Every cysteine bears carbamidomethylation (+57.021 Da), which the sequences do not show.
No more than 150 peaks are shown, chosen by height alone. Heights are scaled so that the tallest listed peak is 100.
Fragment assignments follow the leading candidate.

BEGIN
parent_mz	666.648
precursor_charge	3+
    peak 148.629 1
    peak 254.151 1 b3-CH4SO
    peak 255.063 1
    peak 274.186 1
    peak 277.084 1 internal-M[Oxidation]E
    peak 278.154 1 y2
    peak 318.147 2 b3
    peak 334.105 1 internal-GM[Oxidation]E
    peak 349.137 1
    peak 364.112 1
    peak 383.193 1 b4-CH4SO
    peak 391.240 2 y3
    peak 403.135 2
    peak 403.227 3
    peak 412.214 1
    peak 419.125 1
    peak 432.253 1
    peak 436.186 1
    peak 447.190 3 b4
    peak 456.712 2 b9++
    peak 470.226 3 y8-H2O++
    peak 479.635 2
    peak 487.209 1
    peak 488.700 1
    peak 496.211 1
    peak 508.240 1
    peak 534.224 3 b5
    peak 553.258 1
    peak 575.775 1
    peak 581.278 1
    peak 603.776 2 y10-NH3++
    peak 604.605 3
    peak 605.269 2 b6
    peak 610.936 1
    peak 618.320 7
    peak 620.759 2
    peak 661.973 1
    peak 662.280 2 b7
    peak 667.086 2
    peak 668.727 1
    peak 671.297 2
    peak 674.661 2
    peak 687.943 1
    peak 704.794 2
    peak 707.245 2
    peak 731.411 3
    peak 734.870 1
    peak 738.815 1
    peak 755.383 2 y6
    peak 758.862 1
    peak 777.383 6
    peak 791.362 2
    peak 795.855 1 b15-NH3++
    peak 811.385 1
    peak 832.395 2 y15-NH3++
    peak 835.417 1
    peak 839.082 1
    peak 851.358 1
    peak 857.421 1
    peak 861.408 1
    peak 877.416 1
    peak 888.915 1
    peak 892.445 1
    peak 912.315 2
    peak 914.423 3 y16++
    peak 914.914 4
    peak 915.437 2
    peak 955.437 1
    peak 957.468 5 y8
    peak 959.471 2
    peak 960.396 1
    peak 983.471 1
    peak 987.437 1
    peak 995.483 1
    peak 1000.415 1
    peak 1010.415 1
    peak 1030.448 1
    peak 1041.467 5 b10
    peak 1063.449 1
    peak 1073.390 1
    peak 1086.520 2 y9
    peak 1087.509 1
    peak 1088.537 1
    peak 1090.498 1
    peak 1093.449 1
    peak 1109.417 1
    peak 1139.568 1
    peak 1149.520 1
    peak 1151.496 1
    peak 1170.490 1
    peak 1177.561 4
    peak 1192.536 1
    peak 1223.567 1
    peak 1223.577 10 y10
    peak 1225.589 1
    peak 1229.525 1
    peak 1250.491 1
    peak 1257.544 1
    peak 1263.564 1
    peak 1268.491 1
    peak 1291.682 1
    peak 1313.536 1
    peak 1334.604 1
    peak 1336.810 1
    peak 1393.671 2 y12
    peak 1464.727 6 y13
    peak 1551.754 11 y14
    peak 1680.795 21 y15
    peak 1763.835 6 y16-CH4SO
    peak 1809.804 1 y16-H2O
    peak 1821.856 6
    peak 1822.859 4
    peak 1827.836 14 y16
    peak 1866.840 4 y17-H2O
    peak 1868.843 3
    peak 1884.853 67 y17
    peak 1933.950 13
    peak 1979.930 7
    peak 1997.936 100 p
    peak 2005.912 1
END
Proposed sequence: IGM[Oxidation]ESAGIHETTYNSIMK, probability 99%
Modified residues: oxidation on M3 | Formula: C84H136N22O30S2 | Calculated monoisotopic mass: 1996.9234 Da | Intensity explained: 66% | Backbone bonds with an ion: 13 of 17 | Residues whose order the peaks leave open: Y13-S15, M17-K18

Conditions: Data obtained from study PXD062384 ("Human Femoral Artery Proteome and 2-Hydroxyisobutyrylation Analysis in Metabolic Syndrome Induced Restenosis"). The origin of the sample is Homo sapiens. Proteolytic enzyme: trypsin. Run on timsTOF Pro. Fragment peaks have been charge-reduced to 1+ wherever their charge could be determined.